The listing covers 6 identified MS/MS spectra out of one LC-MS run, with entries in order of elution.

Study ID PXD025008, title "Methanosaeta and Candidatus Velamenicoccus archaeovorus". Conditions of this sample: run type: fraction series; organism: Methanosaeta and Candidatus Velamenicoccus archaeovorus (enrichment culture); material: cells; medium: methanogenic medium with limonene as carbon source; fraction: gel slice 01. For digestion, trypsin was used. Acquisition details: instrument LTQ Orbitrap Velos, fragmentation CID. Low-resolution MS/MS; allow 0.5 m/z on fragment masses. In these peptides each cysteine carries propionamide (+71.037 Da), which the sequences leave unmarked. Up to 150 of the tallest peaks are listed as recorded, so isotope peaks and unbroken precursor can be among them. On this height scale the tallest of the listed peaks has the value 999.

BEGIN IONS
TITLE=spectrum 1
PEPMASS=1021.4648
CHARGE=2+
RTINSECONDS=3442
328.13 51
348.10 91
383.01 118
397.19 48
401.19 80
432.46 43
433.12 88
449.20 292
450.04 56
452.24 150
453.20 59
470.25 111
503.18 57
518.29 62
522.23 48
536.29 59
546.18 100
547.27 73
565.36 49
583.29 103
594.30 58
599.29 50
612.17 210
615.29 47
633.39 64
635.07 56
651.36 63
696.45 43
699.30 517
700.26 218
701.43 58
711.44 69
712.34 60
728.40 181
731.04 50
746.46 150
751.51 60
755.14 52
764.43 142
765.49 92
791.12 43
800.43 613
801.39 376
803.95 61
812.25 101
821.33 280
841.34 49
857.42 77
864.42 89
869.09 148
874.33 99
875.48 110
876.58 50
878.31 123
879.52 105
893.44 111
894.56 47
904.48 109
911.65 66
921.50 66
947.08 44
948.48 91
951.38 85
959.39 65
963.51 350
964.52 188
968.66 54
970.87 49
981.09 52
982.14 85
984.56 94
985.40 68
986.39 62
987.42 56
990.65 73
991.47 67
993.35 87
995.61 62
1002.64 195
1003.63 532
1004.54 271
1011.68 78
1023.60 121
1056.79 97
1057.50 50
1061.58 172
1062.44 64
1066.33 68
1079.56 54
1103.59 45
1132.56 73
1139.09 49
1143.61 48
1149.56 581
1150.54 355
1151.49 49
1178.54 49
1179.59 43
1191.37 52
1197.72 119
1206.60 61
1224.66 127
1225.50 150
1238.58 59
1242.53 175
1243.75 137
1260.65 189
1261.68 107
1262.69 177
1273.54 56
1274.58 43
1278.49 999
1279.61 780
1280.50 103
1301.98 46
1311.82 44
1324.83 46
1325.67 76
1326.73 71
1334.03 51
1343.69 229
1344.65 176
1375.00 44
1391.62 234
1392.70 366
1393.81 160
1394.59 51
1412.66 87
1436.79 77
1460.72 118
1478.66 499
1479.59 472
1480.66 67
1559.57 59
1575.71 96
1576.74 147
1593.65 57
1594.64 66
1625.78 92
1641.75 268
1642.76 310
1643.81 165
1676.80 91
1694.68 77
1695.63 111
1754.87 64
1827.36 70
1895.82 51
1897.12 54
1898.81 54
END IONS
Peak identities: y3 at 348.10, y4 at 449.20, y5 at 612.17, y6 at 699.30, y7 at 800.43, y8 at 963.51, y10 at 1149.56, y11 at 1278.49, y12 at 1391.62, y13 at 1478.66, y14 at 1641.75, y14^2 at 821.33, y15 at 1754.87, b4 at 401.19, b6 at 651.36, b7 at 764.43, b8 at 893.44, b10 at 1079.56, b11 at 1242.53, b12 at 1343.69, b14 at 1593.65, b15 at 1694.68, y5-H2O at 594.30, y10-NH3 at 1132.56, y13-H2O at 1460.72, b5-H2O at 546.18, b6-H2O at 633.39, b7-H2O at 746.46, b8-H2O at 875.48, b10-H2O at 1061.58, b11-H2O at 1224.66, b12-H2O at 1325.67, b13-H2O at 1412.66, b14-H2O at 1575.71, b15-H2O at 1676.80, a5 at 536.29, y4 isotope at 450.04, y6 isotope at 700.26, y7 isotope at 801.39, b8-H2O isotope at 876.58, b8 isotope at 894.56, y8 isotope at 964.52, b10-H2O isotope at 1062.44, y10 isotope at 1150.54, y11 isotope at 1279.61, b12-H2O isotope at 1326.73, b12 isotope at 1344.65, y13 isotope at 1479.59, b14 isotope at 1594.64, y14 isotope at 1642.76
Match: ESAIYSIEEGYTSYTSNK (0.99)
Mass error: -0.7 ppm

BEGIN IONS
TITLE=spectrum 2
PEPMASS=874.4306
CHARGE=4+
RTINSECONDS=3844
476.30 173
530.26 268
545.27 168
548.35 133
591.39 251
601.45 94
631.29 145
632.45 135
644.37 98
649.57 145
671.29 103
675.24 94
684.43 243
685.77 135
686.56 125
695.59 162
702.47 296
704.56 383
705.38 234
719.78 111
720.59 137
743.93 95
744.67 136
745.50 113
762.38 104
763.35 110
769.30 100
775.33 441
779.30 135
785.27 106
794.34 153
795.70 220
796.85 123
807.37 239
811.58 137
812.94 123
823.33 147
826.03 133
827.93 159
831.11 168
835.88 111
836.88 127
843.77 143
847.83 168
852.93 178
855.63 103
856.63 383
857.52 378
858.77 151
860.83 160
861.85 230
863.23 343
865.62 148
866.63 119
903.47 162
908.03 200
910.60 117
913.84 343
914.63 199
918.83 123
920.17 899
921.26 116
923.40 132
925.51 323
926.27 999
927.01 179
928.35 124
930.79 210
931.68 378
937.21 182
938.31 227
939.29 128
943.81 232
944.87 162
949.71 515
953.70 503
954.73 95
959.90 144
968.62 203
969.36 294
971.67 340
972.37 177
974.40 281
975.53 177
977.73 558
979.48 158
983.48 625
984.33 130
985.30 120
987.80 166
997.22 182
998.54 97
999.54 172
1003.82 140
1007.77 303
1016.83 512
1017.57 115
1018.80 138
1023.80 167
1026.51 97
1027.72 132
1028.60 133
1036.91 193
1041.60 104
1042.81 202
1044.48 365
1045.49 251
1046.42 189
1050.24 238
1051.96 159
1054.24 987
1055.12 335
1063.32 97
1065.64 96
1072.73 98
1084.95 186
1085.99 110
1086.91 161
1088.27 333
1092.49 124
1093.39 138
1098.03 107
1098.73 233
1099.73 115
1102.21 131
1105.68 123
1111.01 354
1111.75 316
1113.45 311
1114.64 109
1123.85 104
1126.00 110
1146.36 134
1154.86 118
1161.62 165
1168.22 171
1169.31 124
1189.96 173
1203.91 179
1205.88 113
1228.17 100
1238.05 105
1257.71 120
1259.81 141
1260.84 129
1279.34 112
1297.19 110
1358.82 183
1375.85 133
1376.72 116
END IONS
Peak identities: y5 at 476.30, y6 at 591.39, y7 at 704.56, y8 at 775.33, y9 at 903.47, y10 at 974.40, y13 at 1375.85, y20^2 at 997.22, y21^2 at 1054.24, b5 at 548.35, b7 at 720.59, b9 at 931.68, y19^2 or b20^2 at 953.70, y22^2 or b23^2 at 1111.01, y10 isotope at 975.53, y13 isotope at 1376.72
Match: SFITVTAPNGGETINSGSTATITWNAQAIDGNTGK (0.99)
Mass error: -0.8 ppm

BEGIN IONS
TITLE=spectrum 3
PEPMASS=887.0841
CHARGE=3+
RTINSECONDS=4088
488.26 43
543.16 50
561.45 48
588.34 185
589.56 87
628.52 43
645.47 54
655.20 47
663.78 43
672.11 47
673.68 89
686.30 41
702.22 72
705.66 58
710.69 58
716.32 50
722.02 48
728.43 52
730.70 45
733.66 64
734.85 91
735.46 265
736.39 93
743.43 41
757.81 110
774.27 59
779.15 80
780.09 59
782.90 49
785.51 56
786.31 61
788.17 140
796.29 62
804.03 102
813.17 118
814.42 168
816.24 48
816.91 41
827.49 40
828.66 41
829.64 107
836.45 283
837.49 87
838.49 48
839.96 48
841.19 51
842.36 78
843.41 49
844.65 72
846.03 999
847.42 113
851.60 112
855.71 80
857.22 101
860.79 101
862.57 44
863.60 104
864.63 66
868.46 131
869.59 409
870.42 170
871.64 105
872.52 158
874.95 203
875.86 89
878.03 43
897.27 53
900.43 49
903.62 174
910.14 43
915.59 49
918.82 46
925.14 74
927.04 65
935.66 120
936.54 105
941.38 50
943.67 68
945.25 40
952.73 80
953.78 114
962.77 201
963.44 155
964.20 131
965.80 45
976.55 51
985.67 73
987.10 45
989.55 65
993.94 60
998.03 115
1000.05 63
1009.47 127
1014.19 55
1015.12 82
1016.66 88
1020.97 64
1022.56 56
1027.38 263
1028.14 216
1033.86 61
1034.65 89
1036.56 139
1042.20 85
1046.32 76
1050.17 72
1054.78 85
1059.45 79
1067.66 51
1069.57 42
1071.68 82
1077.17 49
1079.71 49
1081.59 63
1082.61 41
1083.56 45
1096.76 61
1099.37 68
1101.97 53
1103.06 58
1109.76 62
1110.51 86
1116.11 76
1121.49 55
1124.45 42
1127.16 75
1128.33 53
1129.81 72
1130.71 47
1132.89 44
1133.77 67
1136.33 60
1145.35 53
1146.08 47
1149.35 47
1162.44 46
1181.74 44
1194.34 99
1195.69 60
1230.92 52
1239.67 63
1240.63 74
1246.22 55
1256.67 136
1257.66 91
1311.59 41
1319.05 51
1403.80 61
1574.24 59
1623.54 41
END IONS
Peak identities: y5 at 588.34, y6 at 735.46, y7 at 836.45, y8 at 935.66, y9 at 1036.56, y11 at 1256.67, b12 at 1240.63, y11-NH3 at 1239.67, b7-NH3 at 716.32, b11-NH3 at 1110.51, b17-H2O^2 at 903.62, a8 at 868.46, y6 isotope at 736.39, y7 isotope at 837.49, y11 isotope at 1257.66
Match: VAANM(+15.99)TEYSSGLYGYTVTFPASWK (0.90)
Mass error: -0.3 ppm

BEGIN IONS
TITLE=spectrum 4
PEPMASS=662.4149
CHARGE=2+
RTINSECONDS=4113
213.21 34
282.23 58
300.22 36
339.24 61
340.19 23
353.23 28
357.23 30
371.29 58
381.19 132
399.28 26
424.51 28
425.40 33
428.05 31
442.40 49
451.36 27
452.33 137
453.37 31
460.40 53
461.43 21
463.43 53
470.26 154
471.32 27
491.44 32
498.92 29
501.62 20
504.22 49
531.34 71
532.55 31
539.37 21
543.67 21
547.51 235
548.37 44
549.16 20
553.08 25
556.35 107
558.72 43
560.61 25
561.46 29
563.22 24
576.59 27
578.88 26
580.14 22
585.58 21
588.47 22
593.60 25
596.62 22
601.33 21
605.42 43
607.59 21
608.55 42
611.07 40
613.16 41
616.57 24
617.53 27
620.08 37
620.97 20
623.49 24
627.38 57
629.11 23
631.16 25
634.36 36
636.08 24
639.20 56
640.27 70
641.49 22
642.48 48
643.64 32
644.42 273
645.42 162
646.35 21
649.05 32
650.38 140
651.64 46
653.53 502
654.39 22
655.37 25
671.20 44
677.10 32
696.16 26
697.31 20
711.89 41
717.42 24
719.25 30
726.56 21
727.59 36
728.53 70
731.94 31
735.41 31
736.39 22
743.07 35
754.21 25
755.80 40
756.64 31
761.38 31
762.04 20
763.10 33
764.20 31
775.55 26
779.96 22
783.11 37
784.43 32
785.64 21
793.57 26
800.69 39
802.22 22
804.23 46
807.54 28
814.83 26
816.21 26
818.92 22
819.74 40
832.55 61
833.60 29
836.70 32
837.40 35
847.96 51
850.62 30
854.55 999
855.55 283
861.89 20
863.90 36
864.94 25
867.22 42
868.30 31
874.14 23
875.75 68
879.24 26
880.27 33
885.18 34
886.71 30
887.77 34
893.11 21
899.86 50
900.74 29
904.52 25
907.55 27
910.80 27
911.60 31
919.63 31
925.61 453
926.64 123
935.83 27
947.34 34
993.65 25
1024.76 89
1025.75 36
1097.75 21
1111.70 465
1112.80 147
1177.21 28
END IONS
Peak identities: y5 at 531.34, y6 at 644.42, y8 at 854.55, y9 at 925.61, y10 at 1024.76, y11 at 1111.70, y11^2 at 556.35, b2 at 213.21, b3 at 300.22, b4 at 399.28, b5 at 470.26, b8 at 793.57, b10 at 993.65, y9-H2O at 907.55, y11-H2O^2 at 547.51, b3-H2O at 282.23, b4-H2O at 381.19, b5-H2O at 452.33, b8-H2O at 775.55, a4 at 371.29, prec-H2O^2 at 653.53, b5-H2O isotope at 453.37, b5 isotope at 471.32, y8 isotope at 855.55, y9 isotope at 926.64, y10 isotope at 1025.75, y11 isotope at 1112.80
Match: VLSVAPLLAEAIK (0.99)
Mass error: -1.6 ppm

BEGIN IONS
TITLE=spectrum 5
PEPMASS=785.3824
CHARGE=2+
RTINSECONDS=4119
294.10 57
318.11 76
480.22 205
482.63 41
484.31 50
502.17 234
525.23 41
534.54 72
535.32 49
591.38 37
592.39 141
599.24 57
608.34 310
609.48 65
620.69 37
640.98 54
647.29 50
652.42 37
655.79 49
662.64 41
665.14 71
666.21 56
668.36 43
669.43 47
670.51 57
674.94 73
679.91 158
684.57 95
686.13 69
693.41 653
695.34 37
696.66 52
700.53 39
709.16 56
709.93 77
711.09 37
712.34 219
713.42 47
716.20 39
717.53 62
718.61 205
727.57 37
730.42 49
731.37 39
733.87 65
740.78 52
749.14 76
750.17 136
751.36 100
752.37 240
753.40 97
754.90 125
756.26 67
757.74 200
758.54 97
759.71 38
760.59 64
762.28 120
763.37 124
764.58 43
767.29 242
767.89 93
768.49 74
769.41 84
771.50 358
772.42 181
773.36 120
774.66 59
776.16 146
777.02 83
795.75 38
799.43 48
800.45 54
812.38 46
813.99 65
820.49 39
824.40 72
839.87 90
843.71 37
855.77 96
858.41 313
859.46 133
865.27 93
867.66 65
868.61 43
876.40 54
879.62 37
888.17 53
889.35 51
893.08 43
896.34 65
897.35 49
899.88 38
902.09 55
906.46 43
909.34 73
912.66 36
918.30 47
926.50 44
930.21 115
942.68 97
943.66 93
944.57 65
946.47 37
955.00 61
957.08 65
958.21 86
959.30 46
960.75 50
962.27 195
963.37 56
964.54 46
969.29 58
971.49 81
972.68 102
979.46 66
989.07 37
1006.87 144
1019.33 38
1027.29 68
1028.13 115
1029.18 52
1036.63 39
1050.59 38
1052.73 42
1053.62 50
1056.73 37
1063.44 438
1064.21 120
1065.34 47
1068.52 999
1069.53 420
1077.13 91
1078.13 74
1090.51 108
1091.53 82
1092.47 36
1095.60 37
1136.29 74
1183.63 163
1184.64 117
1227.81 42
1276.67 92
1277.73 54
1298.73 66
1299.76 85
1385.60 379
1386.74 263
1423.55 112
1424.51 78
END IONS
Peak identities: y2 at 294.10, y3 at 480.22, y4 at 608.34, y5 at 771.50, y6 at 858.41, y7 at 971.49, y8 at 1068.52, y9 at 1183.63, y9^2 at 592.39, y11 at 1385.60, y11^2 at 693.41, b5 at 502.17, b6 at 599.24, b7 at 712.34, b8 at 799.43, b10 at 1090.51, b11 at 1276.67, b12 at 1423.55, y8-H2O at 1050.59, y4 isotope at 609.48, b7 isotope at 713.42, y5 isotope at 772.42, y6 isotope at 859.46, y8 isotope at 1069.53, b10 isotope at 1091.53, y9 isotope at 1184.64, b11 isotope at 1277.73, y11 isotope at 1386.74, b12 isotope at 1424.51
Match: AISDDPLSYQWFK (0.99)
Mass error: -0.5 ppm

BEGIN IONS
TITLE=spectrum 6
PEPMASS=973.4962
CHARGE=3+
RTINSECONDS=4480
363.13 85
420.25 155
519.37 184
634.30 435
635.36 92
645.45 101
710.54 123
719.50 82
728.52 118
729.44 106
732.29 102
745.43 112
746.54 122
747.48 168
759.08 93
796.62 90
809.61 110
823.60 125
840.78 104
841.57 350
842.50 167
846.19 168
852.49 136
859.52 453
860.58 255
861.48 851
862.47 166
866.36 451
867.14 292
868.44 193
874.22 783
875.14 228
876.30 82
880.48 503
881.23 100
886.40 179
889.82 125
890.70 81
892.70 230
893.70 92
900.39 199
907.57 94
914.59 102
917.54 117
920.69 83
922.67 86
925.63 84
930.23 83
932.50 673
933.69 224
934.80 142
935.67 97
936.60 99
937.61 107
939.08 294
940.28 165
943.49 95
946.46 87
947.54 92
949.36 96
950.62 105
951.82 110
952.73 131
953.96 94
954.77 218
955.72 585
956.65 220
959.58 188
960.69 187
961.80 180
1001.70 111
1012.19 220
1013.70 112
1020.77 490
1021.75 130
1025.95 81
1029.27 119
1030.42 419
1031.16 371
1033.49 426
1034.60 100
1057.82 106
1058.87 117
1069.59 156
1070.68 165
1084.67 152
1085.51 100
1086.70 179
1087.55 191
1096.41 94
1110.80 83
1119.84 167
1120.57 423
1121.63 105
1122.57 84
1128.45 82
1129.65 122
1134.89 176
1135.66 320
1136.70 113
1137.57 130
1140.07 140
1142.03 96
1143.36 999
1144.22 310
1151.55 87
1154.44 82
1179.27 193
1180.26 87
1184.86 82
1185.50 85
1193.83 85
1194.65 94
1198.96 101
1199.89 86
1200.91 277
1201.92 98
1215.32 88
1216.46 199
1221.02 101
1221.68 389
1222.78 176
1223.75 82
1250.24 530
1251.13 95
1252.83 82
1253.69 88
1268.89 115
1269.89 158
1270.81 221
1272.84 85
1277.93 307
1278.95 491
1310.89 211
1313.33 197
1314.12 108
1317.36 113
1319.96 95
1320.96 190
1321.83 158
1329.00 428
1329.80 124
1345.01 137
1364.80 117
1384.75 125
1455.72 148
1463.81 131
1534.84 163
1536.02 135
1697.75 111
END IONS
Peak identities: y3 at 363.13, y4 at 420.25, y5 at 519.37, y6 at 634.30, y7 at 747.48, y8 at 861.48, y9 at 932.50, y10 at 1033.49, y11 at 1120.57, y12 at 1221.68, y13 at 1384.75, y14 at 1455.72, y17^2 at 892.70, y19^2 at 1030.42, y21^2 at 1137.57, y25^2 at 1329.00, b6 at 645.45, b8 at 859.52, b10 at 1135.66, b12 at 1364.80, b13 at 1463.81, b14 at 1534.84, b17^2 at 943.49, b20^2 at 1086.70, b21^2 at 1143.36, b22^2 at 1200.91, b23^2 at 1250.24, b24^2 at 1278.95, b19-H2O^2 at 1020.77, y14^2 or b7-H2O at 728.52, y6 isotope at 635.36, b8 isotope at 860.58, y8 isotope at 862.47, y9 isotope at 933.69, y10 isotope at 1034.60, y11 isotope at 1121.63, b10 isotope at 1136.70, y12 isotope at 1222.78, b14 isotope at 1536.02
Match: VYPATLTILYNDVAYTSTANIDVGSEK (0.99)
Mass error: +2.4 ppm